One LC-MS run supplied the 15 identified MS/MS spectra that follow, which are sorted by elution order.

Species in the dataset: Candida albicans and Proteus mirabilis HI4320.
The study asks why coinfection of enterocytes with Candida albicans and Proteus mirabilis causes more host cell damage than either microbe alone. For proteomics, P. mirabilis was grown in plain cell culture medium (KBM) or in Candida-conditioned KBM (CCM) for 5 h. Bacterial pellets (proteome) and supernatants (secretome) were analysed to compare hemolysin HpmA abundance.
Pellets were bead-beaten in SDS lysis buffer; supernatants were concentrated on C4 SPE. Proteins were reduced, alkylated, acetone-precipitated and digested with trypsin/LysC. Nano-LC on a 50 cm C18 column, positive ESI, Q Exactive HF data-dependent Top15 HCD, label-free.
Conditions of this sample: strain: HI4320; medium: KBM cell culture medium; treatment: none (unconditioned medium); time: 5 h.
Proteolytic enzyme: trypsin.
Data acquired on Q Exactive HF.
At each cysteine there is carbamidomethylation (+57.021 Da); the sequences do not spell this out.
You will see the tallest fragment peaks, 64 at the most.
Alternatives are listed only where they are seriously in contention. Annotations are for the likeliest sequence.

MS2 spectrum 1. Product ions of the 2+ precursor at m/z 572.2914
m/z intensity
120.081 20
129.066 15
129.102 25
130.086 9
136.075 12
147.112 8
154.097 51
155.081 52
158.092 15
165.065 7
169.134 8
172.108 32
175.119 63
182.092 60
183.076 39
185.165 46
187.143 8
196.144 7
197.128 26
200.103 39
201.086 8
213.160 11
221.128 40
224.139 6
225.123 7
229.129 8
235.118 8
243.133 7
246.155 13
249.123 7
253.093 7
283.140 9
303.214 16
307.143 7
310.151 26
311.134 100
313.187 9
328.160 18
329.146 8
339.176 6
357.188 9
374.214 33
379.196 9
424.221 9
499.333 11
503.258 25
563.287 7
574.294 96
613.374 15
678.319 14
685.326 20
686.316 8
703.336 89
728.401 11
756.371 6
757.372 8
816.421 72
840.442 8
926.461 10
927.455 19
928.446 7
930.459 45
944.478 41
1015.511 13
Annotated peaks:
m/z 175.119: y1
m/z 246.155: y2
m/z 374.214: y3
m/z 503.258: y4
m/z 574.294: y5
m/z 703.336: y6
m/z 816.421: y7
m/z 944.478: y8
m/z 1015.511: y9
m/z 200.103: b2
m/z 328.160: b3
m/z 158.092: y1-NH3
m/z 229.129: y2-NH3
m/z 357.188: y3-NH3
m/z 685.326: y6-H2O
m/z 686.316: y6-NH3
m/z 926.461: y8-H2O
m/z 927.455: y8-NH3
m/z 182.092: b2-H2O
m/z 183.076: b2-NH3
m/z 310.151: b3-H2O
m/z 311.134: b3-NH3
m/z 424.221: b4-NH3
m/z 172.108: a2
m/z 563.287: p-H2O²⁺
m/z 201.086: EA internal
m/z 225.123: LE-H2O internal
m/z 243.133: LE internal
m/z 313.187: AQL internal
m/z 329.146: AEQ internal
Top hit: QAQLEAEQAR
P(correct): 99%
Alternative assignments: none
Likely interfering peptide: VISDDNPVKR (2+, m/z 571.81): b2 213.160, y2 303.214, y4 499.333, y5 613.374, y6 728.401, y8 930.459

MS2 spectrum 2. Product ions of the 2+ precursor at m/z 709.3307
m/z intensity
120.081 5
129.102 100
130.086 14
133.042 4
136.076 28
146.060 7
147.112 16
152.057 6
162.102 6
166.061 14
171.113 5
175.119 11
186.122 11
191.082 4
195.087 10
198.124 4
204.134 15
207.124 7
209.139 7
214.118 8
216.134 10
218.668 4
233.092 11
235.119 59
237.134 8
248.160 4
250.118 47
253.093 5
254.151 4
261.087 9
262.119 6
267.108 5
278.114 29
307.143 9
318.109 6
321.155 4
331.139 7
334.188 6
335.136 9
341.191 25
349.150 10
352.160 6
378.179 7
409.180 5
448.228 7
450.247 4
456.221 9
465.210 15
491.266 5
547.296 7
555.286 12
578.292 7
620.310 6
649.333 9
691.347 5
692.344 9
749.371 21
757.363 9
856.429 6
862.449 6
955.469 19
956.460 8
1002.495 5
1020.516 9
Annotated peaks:
m/z 147.112: y1
m/z 307.143: y2
m/z 378.179: y3
m/z 491.266: y4
m/z 620.310: y5
m/z 757.363: y6
m/z 955.469: y8
m/z 278.114: b2
m/z 335.136: b3
m/z 129.102: y1-H2O
m/z 130.086: y1-NH3
m/z 261.087: b2-NH3
m/z 318.109: b3-NH3
m/z 250.118: a2
m/z 349.150: YGQ internal
m/z 465.210: PTHE internal
m/z 578.292: PTHEI internal
m/z 649.333: PTHEIA internal
m/z 133.042: imm C(cam)
m/z 136.076: imm Y
Top hit: NYGQPTHEIACK
P(correct): 99%
Alternative assignments: none

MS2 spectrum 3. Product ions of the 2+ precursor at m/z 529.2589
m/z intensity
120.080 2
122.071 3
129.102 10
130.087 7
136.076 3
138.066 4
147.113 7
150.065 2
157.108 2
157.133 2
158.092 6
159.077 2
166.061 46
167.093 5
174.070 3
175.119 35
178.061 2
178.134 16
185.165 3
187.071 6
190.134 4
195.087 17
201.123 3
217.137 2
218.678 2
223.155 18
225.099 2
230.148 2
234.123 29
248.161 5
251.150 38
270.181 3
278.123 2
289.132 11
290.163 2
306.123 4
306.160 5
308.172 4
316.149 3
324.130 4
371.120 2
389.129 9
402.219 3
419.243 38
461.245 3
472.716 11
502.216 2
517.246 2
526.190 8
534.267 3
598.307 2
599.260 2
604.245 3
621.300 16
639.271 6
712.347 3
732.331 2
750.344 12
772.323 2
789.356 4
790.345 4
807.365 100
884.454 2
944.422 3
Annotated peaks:
m/z 175.119: y1
m/z 306.160: y2
m/z 419.243: y3
m/z 534.267: y4
m/z 621.300: y5
m/z 750.344: y6
m/z 807.365: y7
m/z 944.422: y8
m/z 472.716: y8²⁺
m/z 251.150: b2
m/z 308.172: b3
m/z 639.271: b6
m/z 157.108: y1-H2O
m/z 158.092: y1-NH3
m/z 289.132: y2-NH3
m/z 402.219: y3-NH3
m/z 517.246: y4-NH3
m/z 732.331: y6-H2O
m/z 789.356: y7-H2O
m/z 790.345: y7-NH3
m/z 290.163: b3-H2O
m/z 223.155: a2
m/z 159.077: GE-CO internal
m/z 167.093: HG-CO internal
m/z 187.071: GE internal
m/z 195.087: HG internal
m/z 316.149: SDI internal
m/z 324.130: HGE internal
m/z 389.129: GESD internal
Top hit: IHGESDIMR
P(correct): 99%
Alternative assignments: none

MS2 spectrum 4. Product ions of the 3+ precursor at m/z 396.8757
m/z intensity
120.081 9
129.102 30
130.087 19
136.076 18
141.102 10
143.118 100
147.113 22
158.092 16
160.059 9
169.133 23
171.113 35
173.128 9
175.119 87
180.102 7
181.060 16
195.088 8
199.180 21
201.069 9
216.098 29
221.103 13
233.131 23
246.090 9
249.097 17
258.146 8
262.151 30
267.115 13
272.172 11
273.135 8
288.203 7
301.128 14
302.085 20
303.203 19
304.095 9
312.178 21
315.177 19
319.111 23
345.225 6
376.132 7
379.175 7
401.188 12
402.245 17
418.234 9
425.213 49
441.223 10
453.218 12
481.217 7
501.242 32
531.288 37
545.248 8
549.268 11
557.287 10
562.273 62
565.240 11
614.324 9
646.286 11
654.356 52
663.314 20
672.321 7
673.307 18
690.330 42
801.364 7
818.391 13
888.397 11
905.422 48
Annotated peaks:
m/z 175.119: y1
m/z 262.151: y2
m/z 425.213: y3
m/z 562.273: y4
m/z 690.330: y5
m/z 818.391: y6
m/z 905.422: y7
m/z 453.218: y7²⁺
m/z 171.113: b2
m/z 158.092: y1-NH3
m/z 545.248: y4-NH3
m/z 672.321: y5-H2O
m/z 673.307: y5-NH3
m/z 801.364: y6-NH3
m/z 401.188: y6-NH3²⁺
m/z 888.397: y7-NH3
m/z 501.242: y8-NH3²⁺
m/z 143.118: a2
m/z 216.098: SQ internal
m/z 258.146: GIS internal
m/z 273.135: HY-CO internal
m/z 301.128: HY internal
m/z 481.217: SQQH internal
m/z 136.076: imm Y
Top hit: LGISQQHYSR
P(correct): 99%
Alternative assignments: none

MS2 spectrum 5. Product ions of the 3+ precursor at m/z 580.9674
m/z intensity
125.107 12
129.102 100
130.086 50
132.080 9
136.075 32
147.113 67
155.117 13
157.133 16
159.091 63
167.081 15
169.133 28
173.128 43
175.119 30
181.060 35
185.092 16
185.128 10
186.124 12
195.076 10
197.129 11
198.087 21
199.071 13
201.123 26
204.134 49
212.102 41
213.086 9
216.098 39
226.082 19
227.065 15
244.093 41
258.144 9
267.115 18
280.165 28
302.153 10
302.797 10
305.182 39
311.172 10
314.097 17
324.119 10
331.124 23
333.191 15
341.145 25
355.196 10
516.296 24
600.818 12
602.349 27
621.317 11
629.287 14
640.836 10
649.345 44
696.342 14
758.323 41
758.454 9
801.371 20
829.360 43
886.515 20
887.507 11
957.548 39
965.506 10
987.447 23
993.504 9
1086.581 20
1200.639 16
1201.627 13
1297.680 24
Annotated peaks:
m/z 147.113: y1
m/z 204.134: y2
m/z 305.182: y3
m/z 602.349: y6
m/z 758.454: y7
m/z 886.515: y8
m/z 957.548: y9
m/z 1086.581: y10
m/z 1200.639: y11
m/z 600.818: y11²⁺
m/z 1297.680: y12
m/z 649.345: y12²⁺
m/z 201.123: b2
m/z 129.102: y1-H2O
m/z 130.086: y1-NH3
m/z 186.124: y2-H2O
m/z 640.836: y12-NH3²⁺
m/z 311.172: b3-H2O
m/z 173.128: a2
m/z 331.124: SQD internal
m/z 341.145: QDP internal
m/z 696.342: PNEAQR internal
Top hit: LSQDPNEAQRPSLTGK
P(correct): 99%
Alternative assignments: none

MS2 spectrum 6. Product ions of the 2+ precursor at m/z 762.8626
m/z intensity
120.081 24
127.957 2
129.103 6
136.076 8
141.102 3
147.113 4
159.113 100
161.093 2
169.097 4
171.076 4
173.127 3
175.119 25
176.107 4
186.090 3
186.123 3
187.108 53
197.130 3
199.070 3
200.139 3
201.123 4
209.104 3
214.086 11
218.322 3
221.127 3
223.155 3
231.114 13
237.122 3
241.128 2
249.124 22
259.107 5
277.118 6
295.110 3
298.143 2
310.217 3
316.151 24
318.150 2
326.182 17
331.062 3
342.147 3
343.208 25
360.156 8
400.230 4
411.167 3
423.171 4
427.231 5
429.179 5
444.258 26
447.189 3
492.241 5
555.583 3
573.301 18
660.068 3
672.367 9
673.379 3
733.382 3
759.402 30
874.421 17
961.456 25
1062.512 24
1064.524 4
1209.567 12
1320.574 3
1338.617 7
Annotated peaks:
m/z 175.119: y1
m/z 343.208: y3
m/z 444.258: y4
m/z 573.301: y5
m/z 672.367: y6
m/z 759.402: y7
m/z 874.421: y8
m/z 961.456: y9
m/z 1062.512: y10
m/z 1209.567: y11
m/z 1338.617: y12
m/z 187.108: b2
m/z 316.151: b3
m/z 326.182: y3-NH3
m/z 427.231: y4-NH3
m/z 169.097: b2-H2O
m/z 298.143: b3-H2O
m/z 159.113: a2
m/z 221.127: FT-CO internal
m/z 231.114: FT-H2O internal
m/z 249.124: FT internal
m/z 259.107: EF-H2O internal
m/z 277.118: EF internal
m/z 120.081: imm F
Top hit: SVEFTSDSVETPAR
P(correct): 99%
Alternative assignments: none

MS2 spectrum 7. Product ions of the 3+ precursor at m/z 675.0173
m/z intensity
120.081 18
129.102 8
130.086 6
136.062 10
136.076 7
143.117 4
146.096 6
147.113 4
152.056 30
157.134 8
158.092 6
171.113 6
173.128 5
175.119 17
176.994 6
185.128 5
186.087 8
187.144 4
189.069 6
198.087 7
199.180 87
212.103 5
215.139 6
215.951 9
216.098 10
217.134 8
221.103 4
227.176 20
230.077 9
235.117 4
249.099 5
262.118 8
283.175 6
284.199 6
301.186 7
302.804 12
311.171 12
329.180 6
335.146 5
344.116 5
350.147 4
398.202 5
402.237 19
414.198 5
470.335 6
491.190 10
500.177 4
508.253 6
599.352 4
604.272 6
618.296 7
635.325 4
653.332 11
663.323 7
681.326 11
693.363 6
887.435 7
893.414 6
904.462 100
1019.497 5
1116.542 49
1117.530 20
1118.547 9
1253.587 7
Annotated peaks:
m/z 175.119: y1
m/z 693.363: y6
m/z 904.462: y8
m/z 1019.497: y9
m/z 1116.542: y10
m/z 1253.587: y11
m/z 227.176: b2
m/z 284.199: b3
m/z 158.092: y1-NH3
m/z 887.435: y8-NH3
m/z 618.296: y11-H2O²⁺
m/z 199.180: a2
m/z 143.117: LG-CO internal
m/z 171.113: LG internal
m/z 186.087: QG internal
m/z 187.144: TL-CO internal
m/z 198.087: SQ-H2O internal
m/z 212.103: PN internal
m/z 215.139: TL internal
m/z 216.098: SQ internal
m/z 235.117: HP internal
m/z 311.171: LSQ-H2O internal
m/z 329.180: LSQ internal
m/z 350.147: HPD internal
m/z 136.076: imm Y
Top hit: LLGGTLSQHPDPNYQGLGR
P(correct): 90%
Alternative assignments: none

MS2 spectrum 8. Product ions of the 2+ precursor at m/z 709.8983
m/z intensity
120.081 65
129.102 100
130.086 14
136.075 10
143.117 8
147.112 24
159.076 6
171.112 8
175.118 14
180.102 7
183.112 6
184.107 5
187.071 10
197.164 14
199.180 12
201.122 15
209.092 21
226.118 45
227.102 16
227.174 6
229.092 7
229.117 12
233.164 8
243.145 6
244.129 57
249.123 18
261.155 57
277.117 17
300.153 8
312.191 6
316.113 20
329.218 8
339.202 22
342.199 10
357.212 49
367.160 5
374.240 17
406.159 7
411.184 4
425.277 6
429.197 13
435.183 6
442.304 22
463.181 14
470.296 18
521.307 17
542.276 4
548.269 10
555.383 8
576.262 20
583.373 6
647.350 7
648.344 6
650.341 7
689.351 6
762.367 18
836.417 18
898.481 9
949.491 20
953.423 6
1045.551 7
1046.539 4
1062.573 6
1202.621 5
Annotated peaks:
m/z 147.112: y1
m/z 261.155: y2
m/z 374.240: y3
m/z 521.307: y4
m/z 650.341: y5
m/z 836.417: y7
m/z 949.491: y8
m/z 1062.573: y9
m/z 244.129: b2
m/z 357.212: b3
m/z 470.296: b4
m/z 583.373: b5
m/z 898.481: b8
m/z 1045.551: b9
m/z 129.102: y1-H2O
m/z 130.086: y1-NH3
m/z 243.145: y2-H2O
m/z 762.367: y6-NH3
m/z 226.118: b2-H2O
m/z 227.102: b2-NH3
m/z 339.202: b3-H2O
m/z 312.191: b6-NH3²⁺
m/z 329.218: a3
m/z 442.304: a4
m/z 555.383: a5
m/z 143.117: LG-CO internal
m/z 159.076: GE-CO internal
m/z 171.112: LG internal
m/z 187.071: GE internal
m/z 199.180: II-CO internal
m/z 201.122: DI-CO internal
m/z 227.174: II internal
m/z 229.117: DI internal
m/z 249.123: EF-CO internal
m/z 277.117: EF internal
m/z 300.153: LGE internal
m/z 316.113: GEE internal
m/z 342.199: DII internal
m/z 406.159: EEF internal
m/z 429.197: LGEE internal
m/z 463.181: GEEF internal
m/z 120.081: imm F
Top hit: KDIILGEEFINK
P(correct): 98%
Alternative assignments: none

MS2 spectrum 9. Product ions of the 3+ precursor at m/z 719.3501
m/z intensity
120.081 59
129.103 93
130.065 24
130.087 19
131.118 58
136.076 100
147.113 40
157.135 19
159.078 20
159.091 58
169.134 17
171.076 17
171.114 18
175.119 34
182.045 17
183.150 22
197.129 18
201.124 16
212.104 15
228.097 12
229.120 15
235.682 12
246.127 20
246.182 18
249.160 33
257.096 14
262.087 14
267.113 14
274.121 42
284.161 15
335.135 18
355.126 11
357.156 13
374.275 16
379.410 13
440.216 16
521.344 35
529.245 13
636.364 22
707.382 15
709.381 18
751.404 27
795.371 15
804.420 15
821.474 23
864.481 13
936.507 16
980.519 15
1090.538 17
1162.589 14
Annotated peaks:
m/z 147.113: y1
m/z 246.182: y2
m/z 374.275: y3
m/z 521.344: y4
m/z 636.364: y5
m/z 751.404: y6
m/z 864.481: y7
m/z 274.121: b2
m/z 129.103: y1-H2O
m/z 130.087: y1-NH3
m/z 1090.538: y9-NH3
m/z 357.156: b3-H2O
m/z 246.127: a2
m/z 120.081: imm F
m/z 159.091: imm W
Top hit: LCTSWATTQQDIDDFKVK
P(correct): 90%
Alternative assignments: none

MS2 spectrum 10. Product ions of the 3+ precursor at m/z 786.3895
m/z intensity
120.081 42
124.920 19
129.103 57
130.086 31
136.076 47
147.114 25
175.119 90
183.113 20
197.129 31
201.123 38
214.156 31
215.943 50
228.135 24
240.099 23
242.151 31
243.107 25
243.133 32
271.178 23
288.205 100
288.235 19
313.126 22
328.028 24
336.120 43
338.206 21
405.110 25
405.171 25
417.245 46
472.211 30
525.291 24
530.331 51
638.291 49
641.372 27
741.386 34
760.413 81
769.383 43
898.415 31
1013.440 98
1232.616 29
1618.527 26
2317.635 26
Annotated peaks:
m/z 175.119: y1
m/z 288.205: y2
m/z 417.245: y3
m/z 530.331: y4
m/z 760.413: y6
m/z 472.211: b4
m/z 769.383: b7
m/z 898.415: b8
m/z 1013.440: b9
m/z 271.178: y2-NH3
m/z 641.372: y5-H2O
m/z 638.291: b6-H2O
m/z 741.386: a7
m/z 183.113: SL-H2O internal
m/z 201.123: SL internal
m/z 243.107: NQ internal
m/z 243.133: LE internal
Top hit: EGREPSLEDLTNQQTEIELR
P(correct): 90%
Alternative assignments: none

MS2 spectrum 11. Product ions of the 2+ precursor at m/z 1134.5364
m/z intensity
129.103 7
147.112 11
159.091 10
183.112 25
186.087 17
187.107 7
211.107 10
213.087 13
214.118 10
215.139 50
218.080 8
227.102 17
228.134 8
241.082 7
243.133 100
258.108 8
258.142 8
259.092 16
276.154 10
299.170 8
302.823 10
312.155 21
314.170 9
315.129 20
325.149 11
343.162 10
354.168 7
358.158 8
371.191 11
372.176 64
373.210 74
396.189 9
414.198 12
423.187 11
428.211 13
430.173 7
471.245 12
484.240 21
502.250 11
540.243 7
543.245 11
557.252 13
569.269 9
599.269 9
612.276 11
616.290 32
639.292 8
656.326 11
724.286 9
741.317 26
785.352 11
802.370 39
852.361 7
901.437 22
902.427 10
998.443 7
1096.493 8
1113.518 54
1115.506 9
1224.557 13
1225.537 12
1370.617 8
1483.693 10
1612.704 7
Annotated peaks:
m/z 147.112: y1
m/z 276.154: y2
m/z 373.210: y3
m/z 502.250: y4
m/z 616.290: y5
m/z 802.370: y6
m/z 901.437: y7
m/z 1113.518: y9
m/z 1370.617: y11
m/z 1483.693: y12
m/z 243.133: b2
m/z 372.176: b3
m/z 471.245: b4
m/z 656.326: b6
m/z 785.352: b7
m/z 129.103: y1-H2O
m/z 258.142: y2-H2O
m/z 484.240: y4-H2O
m/z 599.269: y5-NH3
m/z 998.443: y8-H2O
m/z 1096.493: y9-NH3
m/z 1224.557: y10-NH3
m/z 612.276: y10-H2O²⁺
m/z 354.168: b3-H2O
m/z 639.292: b6-NH3
m/z 215.139: a2
m/z 186.087: NA internal
m/z 213.087: PD internal
m/z 214.118: VN internal
m/z 227.102: EP internal
m/z 241.082: EE-H2O internal
m/z 258.108: EQ internal
m/z 259.092: EE internal
m/z 312.155: PDV internal
m/z 314.170: AEL internal
m/z 315.129: NAE internal
m/z 325.149: EVN-H2O internal
m/z 343.162: EVN internal
m/z 358.158: EEV internal
m/z 371.191: LEQ internal
m/z 414.198: EVNA internal
m/z 428.211: NAEL internal
m/z 430.173: WNE internal
m/z 741.317: PDVWNE internal
m/z 159.091: imm W
Top hit: LEEVNAELEQPDVWNEPEK
P(correct): 99%
Alternative assignments: none

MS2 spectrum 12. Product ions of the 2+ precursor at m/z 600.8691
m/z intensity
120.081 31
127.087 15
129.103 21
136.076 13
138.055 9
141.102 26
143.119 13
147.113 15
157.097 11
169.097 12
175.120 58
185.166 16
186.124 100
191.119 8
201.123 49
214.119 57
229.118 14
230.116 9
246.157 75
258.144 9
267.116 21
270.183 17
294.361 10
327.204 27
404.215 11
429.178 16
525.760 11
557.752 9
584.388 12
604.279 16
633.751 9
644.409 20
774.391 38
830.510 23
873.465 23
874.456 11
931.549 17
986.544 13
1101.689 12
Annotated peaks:
m/z 175.120: y1
m/z 644.409: y6
m/z 830.510: y8
m/z 931.549: y9
m/z 157.097: b2
m/z 270.183: b3
m/z 129.103: a2
Top hit: VGLTSVSLGVIR
P(correct): 90%
Alternative assignments: none

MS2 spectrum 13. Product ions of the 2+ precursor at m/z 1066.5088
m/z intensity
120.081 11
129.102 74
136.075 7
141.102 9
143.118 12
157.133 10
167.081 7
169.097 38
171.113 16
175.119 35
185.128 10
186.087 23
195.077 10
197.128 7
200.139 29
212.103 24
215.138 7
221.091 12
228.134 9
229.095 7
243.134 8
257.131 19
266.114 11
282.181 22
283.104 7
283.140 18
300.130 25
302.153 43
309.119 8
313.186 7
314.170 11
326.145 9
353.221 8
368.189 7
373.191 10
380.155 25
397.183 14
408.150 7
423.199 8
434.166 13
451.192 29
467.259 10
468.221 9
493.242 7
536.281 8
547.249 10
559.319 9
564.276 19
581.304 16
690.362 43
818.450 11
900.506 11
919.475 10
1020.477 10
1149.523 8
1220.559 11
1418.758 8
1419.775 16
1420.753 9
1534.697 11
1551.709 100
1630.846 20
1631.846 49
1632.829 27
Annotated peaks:
m/z 175.119: y1
m/z 559.319: y5
m/z 690.362: y6
m/z 1020.477: y9
m/z 1149.523: y10
m/z 1220.559: y11
m/z 1551.709: y14
m/z 186.087: b2
m/z 300.130: b3
m/z 397.183: b4
m/z 468.221: b5
m/z 581.304: b6
m/z 1534.697: y14-NH3
m/z 283.104: b3-NH3
m/z 380.155: b4-NH3
m/z 451.192: b5-NH3
m/z 564.276: b6-NH3
m/z 282.181: PAL internal
m/z 283.140: NPA internal
m/z 326.145: NNP internal
m/z 120.081: imm F
Top hit: ANNPALPSFAETNDMGIVDR
P(correct): 98%
Alternative assignments: none
Likely interfering peptide: GLMAKPDGSIIETPITANFR (2+, m/z 1066.06): b2 171.113, b3 302.153, b4 373.191, y7 818.450, y13 1418.758, y15 1630.846

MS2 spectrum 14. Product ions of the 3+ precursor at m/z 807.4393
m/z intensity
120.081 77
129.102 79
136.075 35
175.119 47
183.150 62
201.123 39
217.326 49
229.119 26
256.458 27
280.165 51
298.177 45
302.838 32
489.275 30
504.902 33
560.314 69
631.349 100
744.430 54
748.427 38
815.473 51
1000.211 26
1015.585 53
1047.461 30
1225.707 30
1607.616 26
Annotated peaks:
m/z 175.119: y1
m/z 489.275: y5
m/z 560.314: y6
m/z 631.349: y7
m/z 744.430: y8
m/z 815.473: y9
m/z 1015.585: y11
m/z 1225.707: y13
m/z 748.427: b7
m/z 201.123: IS internal
m/z 280.165: PIS-H2O internal
m/z 298.177: PIS internal
Top hit: (-17.03)-QQVKPALGCTEPISLALAAATAAR
P(correct): 90%
Alternative assignments: none

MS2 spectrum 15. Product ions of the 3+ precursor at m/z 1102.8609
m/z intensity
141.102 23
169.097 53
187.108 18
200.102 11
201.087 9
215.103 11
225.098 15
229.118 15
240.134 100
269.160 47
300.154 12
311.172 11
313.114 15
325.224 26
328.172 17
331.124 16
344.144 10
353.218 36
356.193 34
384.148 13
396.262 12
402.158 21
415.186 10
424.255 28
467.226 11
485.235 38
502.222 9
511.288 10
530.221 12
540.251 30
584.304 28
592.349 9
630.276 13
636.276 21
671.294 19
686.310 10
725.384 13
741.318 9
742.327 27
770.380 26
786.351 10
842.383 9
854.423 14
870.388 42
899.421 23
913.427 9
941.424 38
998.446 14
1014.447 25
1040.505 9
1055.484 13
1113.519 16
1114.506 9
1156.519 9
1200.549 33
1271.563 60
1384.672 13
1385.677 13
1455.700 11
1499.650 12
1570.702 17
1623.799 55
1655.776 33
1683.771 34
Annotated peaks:
m/z 269.160: y2
m/z 356.193: y3
m/z 485.235: y4
m/z 584.304: y5
m/z 770.380: y6
m/z 899.421: y7
m/z 1014.447: y8
m/z 1113.519: y9
m/z 1200.549: y10
m/z 1384.672: y12
m/z 1455.700: y13
m/z 1623.799: y15
m/z 328.172: b4
m/z 540.251: b6
m/z 671.294: b7
m/z 742.327: b8
m/z 870.388: b9
m/z 941.424: b10
m/z 998.446: b11
m/z 1156.519: b13
m/z 636.276: b14²⁺
m/z 1499.650: b16
m/z 1570.702: b17
m/z 1683.771: b18
m/z 842.383: b18²⁺
m/z 467.226: y4-H2O
m/z 741.318: b16-H2O²⁺
m/z 913.427: a10
m/z 1655.776: a18
m/z 141.102: PA-CO internal
m/z 169.097: PA internal
m/z 187.108: SV internal
m/z 200.102: AQ internal
m/z 201.087: EA internal
m/z 215.103: DV internal
m/z 225.098: SH internal
m/z 229.118: VE internal
m/z 240.134: PAA internal
m/z 300.154: VEA internal
m/z 331.124: GGTD internal
m/z 344.144: DVE internal
m/z 353.218: ALPA internal
m/z 424.255: PAALA internal
m/z 511.288: PAALAS internal
m/z 530.221: VDEW internal
m/z 1385.677: y12 M+1
Top hit: GGGRPDMAQAGGTDVEALPAALASVDEWVESHL
P(correct): 99%
Alternative assignments: none